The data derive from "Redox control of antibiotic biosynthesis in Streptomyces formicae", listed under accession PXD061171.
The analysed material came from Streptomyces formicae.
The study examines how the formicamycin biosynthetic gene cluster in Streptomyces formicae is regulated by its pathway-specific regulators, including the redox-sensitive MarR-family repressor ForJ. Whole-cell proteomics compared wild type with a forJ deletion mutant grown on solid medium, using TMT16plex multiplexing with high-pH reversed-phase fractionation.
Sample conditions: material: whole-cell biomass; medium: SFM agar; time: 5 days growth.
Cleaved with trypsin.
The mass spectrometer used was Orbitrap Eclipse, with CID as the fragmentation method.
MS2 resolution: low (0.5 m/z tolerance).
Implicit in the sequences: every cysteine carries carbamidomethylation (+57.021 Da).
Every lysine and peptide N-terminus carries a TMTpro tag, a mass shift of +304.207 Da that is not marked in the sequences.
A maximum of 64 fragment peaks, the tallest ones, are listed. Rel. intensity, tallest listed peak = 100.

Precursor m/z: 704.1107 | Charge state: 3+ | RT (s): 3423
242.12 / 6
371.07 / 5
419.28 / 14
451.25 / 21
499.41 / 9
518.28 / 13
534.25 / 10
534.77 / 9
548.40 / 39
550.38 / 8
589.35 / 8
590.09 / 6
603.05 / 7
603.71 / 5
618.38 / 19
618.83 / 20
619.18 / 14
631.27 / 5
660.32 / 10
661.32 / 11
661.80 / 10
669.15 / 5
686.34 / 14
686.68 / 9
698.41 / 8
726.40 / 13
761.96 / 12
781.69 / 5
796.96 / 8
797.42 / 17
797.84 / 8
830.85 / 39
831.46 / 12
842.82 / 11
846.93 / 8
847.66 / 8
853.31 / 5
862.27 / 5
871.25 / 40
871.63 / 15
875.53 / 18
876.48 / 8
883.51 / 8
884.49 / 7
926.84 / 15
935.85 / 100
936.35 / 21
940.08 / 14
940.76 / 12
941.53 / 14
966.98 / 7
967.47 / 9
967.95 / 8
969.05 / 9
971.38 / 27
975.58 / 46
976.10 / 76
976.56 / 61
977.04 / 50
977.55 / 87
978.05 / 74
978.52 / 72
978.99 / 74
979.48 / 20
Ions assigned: {"y1 +K": 451.25, "y2 +K": 883.51, "y6++": 618.83, "y9++ +GAS": 726.40, "y10++ +A": 761.96, "y11++ +A": 797.42, "y12++ +V": 846.93, "b1 +N": 419.28, "b2 +V": 518.28, "b3 +A": 589.35, "b4 +A": 660.32, "b7 +GAS": 875.53, "b12++": 830.85, "parent-H2O+++": 698.41, "b7 iso1": 876.48}
Possible identities:
#1 NVAAGASPAALKK: 90%
Chemical formula: C76[13C]21H167N19[15N]6O25
Calculated monoisotopic mass: 2109.3092 Da
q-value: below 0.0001
Residues whose order the peaks leave open: G5-S7, P8-L11